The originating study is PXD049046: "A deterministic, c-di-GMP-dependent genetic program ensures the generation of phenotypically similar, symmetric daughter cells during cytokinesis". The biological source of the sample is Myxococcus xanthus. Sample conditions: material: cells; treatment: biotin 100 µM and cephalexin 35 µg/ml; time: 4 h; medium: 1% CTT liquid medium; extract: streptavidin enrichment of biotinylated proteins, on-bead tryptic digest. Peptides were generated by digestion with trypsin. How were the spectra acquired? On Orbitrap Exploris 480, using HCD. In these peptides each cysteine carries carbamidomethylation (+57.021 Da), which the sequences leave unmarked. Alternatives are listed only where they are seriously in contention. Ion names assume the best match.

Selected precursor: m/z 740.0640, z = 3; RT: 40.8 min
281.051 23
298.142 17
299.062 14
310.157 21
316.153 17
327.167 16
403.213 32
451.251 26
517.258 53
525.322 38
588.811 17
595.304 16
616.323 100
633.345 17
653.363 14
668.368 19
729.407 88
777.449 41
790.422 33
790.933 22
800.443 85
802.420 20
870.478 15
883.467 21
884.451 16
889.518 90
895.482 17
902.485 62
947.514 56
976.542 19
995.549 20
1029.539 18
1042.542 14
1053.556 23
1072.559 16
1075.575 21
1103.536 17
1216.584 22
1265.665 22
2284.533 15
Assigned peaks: 403.213: y3 +PMR, 517.258: y4 +N, 616.323: y5 +V, 729.407: y6 +I, 800.443: y7 +A, 947.514: y8 +F, 1075.575: y9 +Q, 588.811: y10(2+) +T, 668.368: b6, 895.482: b8 +NL, 1042.542: b9 +F, 327.167: internal PTQ, 653.363: internal PTQVNL
Sequences that fit: {"ELPTQVNLFTQFAIVNPMR": "99%"}
PTMs: none | Chemical formula: C101H160N26O28S | Share of listed intensity explained: 44% | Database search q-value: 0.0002 | Measured neutral mass: 2217.170 Da